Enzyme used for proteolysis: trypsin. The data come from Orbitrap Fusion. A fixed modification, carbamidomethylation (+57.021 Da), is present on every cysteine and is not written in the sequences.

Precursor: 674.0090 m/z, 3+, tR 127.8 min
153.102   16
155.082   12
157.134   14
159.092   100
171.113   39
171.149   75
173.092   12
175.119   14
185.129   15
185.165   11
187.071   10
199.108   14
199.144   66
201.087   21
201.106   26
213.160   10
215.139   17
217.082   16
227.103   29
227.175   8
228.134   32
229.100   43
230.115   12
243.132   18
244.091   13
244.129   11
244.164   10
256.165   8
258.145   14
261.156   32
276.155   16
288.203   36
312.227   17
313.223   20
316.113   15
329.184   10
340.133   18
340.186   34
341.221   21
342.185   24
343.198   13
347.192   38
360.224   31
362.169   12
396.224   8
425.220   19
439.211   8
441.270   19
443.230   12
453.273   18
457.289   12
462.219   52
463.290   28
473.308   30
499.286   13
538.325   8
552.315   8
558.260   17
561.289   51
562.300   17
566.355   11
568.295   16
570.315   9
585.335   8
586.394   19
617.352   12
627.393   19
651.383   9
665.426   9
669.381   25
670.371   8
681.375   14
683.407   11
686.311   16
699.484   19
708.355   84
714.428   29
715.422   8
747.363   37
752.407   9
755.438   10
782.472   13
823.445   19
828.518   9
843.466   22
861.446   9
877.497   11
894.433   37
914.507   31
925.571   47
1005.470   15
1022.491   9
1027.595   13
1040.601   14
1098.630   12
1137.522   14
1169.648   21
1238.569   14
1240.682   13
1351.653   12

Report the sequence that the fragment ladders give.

With a charge of 3+, the precursor at m/z 674.0090 amounts to 2019.005 Da as a neutral molecule.

y fragments, read from the C-terminus, starting with one water and one proton (19.018):
y2 276.155: +257.137 = maybe E + K, or R + T; order not shown
y3 347.192: +71.037 = A
y4 462.219: +115.027 = D
y5 561.289: +99.070 = V
y6 708.355: +147.066 = F
y7 894.433: +186.078 = W
y8 1022.491: +128.058 = Q
y9 1137.522: +115.031 = D
y10 1238.569: +101.047 = T
y11 1351.653: +113.084 = L/I
What remains between the final y ion and the whole peptide (MH+)? 668.36 = an unassigned stretch

b fragments, read from the N-terminus, starting with one proton (1.007):
b2 199.144: +198.137 = a gap consistent with V + V
b3 312.227: +113.083 = L/I
b4 441.270: +129.043 = E
b5 538.325: +97.055 = P

From b 538.325, y 1351.653 and the neutral mass: 131.04 = M

Sequence with mass gaps: {198.137}LEPMLTDQWFVDA{257.137}. L stands for leucine or isoleucine, which have the same mass.

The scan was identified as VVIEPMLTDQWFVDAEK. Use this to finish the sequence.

VV accounts for the 198.137 gap (calc. 198.137).
EK accounts for the 257.137 gap (calc. 257.138).
The peptide's calculated mass is 2019.002 Da.

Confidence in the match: 0.99
Labelled peaks: 159.092: immonium W, 171.149: a2+, 199.144: b2+, 258.145: y2-H2O+, 276.155: y2+, 312.227: b3+, 316.113: int. DAE, 329.184: y3-H2O+, 340.186: int. IEP, 342.185: int. PML, 347.192: y3+, 362.169: int. FVD, 439.211: y7-NH3++, 441.270: b4+, 443.230: int. PMLT, 462.219: y4+, 538.325: b5+, 558.260: int. PMLTD, 561.289: y5+, 708.355: y6+, 894.433: y7+, 1005.470: y8-NH3+, 1022.491: y8+, 1137.522: y9+, 1238.569: y10+, 1351.653: y11+